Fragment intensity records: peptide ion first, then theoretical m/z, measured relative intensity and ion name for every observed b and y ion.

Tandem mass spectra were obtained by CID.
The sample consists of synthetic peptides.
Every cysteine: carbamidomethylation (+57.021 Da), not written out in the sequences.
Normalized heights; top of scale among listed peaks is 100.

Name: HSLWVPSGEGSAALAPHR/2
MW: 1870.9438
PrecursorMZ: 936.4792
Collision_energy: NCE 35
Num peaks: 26
338.182 2 b3
409.231 7 y3
480.268 6 y4
524.262 7 b4
525.754 2 b10^2+
593.352 2 y5
623.330 30 b5
625.318 4 y13^2+
664.389 2 y6
735.426 1 y7
824.434 4 y16^2+
867.950 4 y17^2+
879.480 7 y9
993.479 4 b9
1008.522 1 y10
1065.544 2 y11
1152.576 3 y12
1208.569 2 b12
1249.628 100 y13
1279.607 1 b13
1348.697 14 y14
1392.691 5 b14
1463.728 9 b15
1534.776 8 y15
1647.860 4 y16
1697.839 1 b17

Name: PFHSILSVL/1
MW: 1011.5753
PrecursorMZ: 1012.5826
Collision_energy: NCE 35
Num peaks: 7
382.187 3 b3
469.219 3 b4
582.303 10 b5
695.388 40 b6
768.461 8 y7
782.420 32 b7
881.488 100 b8

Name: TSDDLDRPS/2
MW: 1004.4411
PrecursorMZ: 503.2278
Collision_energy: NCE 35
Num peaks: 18
189.087 15 b2
203.103 21 y2
304.114 7 b3
359.204 17 y3
402.180 4 b7^2+
409.188 14 y7^2+
419.141 20 b4
450.707 51 b8^2+
452.704 9 y8^2+
474.231 100 y4
532.225 16 b5
587.315 27 y5
647.252 14 b6
702.342 25 y6
803.353 33 b7
817.369 62 y7
900.406 4 b8
904.401 4 y8

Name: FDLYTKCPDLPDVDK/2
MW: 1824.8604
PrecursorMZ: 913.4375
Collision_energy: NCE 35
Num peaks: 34
262.140 3 y2
263.103 1 b2
361.208 13 y3
376.187 11 b3
464.715 2 b7^2+
476.235 7 y4
539.250 6 b4
573.288 56 y5
593.792 8 y10^2+
627.297 1 b10^2+
640.298 15 b5
644.316 11 y11^2+
686.372 93 y6
725.848 16 y12^2+
733.337 1 b12^2+
768.393 11 b6
782.390 93 y13^2+
782.871 38 b13^2+
801.399 8 y7
839.903 11 y14^2+
898.452 86 y8
928.423 37 b7
1025.476 2 b8
1058.482 100 y9
1140.503 66 b9
1186.577 41 y10
1253.587 45 b10
1287.625 49 y11
1350.640 2 b11
1450.688 7 y12
1465.667 16 b12
1563.772 1 y13
1564.735 10 b13
1679.762 12 b14

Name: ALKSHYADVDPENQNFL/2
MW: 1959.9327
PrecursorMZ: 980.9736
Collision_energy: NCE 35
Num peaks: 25
521.272 2 y4
537.314 3 b5
635.315 3 y5
663.820 1 b12^2+
700.378 7 b6
771.415 9 b7
784.871 5 b14^2+
824.866 2 y14^2+
841.892 9 b15^2+
861.410 74 y7
886.442 15 b8
888.913 5 y15^2+
915.426 53 b16^2+
945.455 3 y16^2+
985.510 4 b9
1075.505 6 y9
1100.537 100 b10
1190.532 3 y10
1261.570 4 y11
1326.632 8 b12
1424.633 3 y12
1440.675 4 b13
1561.692 1 y13
1568.734 4 b14
1648.724 3 y14

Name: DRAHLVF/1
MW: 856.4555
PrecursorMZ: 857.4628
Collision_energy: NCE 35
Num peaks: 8
272.135 2 b2
343.172 1 b3
480.231 2 b4
515.298 2 y4
586.335 2 y5
593.315 9 b5
692.384 36 b6
742.436 100 y6

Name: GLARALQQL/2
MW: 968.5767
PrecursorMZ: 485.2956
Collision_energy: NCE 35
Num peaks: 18
171.113 2 b2
242.150 21 b3
260.160 22 y2
355.719 11 b7^2+
364.724 7 y6^2+
388.219 17 y3
398.251 8 b4
400.243 3 y7^2+
419.748 100 b8^2+
456.785 1 y8^2+
469.288 6 b5
501.303 2 y4
572.340 4 y5
582.372 43 b6
710.431 58 b7
728.441 3 y6
799.478 5 y7
838.489 11 b8